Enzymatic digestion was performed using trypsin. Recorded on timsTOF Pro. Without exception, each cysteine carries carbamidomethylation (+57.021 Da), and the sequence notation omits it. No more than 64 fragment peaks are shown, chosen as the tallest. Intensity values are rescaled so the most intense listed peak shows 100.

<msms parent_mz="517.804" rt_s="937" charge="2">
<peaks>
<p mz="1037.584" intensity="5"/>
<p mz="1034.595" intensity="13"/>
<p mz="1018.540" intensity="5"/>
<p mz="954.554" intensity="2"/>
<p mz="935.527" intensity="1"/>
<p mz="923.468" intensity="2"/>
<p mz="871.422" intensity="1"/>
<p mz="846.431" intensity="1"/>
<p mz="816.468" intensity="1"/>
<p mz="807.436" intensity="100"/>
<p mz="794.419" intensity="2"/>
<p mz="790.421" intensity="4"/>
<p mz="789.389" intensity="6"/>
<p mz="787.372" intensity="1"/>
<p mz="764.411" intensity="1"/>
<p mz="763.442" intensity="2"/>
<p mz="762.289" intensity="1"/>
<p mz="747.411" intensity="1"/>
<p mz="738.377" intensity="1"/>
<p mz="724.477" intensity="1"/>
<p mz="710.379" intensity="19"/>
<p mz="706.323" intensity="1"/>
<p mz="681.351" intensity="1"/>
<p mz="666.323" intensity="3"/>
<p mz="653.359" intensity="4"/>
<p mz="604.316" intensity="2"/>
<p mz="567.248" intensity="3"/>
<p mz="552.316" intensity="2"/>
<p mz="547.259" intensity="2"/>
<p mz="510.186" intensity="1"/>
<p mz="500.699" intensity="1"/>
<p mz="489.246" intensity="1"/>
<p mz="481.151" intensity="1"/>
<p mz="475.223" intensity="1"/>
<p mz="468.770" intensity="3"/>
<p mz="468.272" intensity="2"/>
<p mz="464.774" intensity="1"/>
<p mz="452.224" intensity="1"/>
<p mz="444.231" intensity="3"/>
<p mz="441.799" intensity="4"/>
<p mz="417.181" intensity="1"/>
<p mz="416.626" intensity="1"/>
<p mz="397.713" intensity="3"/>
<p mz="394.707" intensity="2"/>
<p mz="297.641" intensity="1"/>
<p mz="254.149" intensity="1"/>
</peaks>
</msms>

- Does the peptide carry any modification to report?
  No modifications to list.

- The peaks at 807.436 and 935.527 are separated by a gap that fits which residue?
  Observed difference: 128.091. Matching residue: lysine (K). Residue mass: 128.095.

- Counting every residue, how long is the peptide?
  Number of residues: 9.

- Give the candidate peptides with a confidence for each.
  VKPGTYTIR - 0.99

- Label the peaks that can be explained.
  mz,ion
468.272,y8²⁺
552.316,y4
653.359,y5
710.379,y6
747.411,b7
790.421,y7-NH3
807.436,y7
935.527,y8
1034.595,parent

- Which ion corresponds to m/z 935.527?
  At m/z 935.527 the ion is y8, which denotes the last 8 residues (KPGTYTIR), charge 1+.

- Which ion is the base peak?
  Peak m/z 807.436 -> y7: the last 7 residues (PGTYTIR), charge 1+.

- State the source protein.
  Iron complex outermembrane recepter protein (SAMN05444388_11291, A0A1M5TY00), residues 68 to 76.